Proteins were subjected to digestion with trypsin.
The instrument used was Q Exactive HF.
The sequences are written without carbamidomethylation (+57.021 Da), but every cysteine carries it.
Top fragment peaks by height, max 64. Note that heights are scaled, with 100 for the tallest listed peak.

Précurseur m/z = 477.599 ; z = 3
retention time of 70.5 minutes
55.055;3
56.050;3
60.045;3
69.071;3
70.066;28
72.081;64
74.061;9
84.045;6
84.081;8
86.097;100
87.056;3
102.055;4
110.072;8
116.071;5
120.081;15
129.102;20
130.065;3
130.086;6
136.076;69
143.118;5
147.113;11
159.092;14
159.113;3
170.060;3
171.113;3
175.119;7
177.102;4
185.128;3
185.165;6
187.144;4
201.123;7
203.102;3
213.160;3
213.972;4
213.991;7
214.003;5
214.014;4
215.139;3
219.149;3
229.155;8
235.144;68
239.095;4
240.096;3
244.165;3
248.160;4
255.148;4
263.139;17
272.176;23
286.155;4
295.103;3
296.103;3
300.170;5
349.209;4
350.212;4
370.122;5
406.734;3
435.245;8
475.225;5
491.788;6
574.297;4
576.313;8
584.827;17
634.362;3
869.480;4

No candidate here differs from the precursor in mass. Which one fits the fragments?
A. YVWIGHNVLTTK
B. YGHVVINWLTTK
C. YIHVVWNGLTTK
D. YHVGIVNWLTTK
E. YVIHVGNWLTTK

Answer: A (YVWIGHNVLTTK). Matched b and y ions by option: 11 for A, 5 for B, 5 for C, 5 for D and 7 for E.

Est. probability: 99%
Fragment ions:
y1 147.11
y1²⁺ 74.06
y2 248.16
y3 349.21
y7²⁺ 406.73
y8 869.48
y8²⁺ 435.25
y9²⁺ 491.79
y10²⁺ 584.83
y11²⁺ 634.36
b2 263.14
y1-H2O 129.10
y1-NH3 130.09
y2-NH3²⁺ 116.07
y5-H2O²⁺ 272.18
y10-NH3²⁺ 576.31
a2 235.14
int IG-CO 143.12
int IG 171.11
int VL-CO 185.17
int LT-CO 187.14
int TT 203.10
int VL 213.16
int LT 215.14
int VW 286.16
int WI 300.17
immonium V 72.08
immonium K-NH3 84.08
immonium L/I 86.10
immonium N 87.06
immonium H 110.07
immonium Y 136.08
immonium W 159.09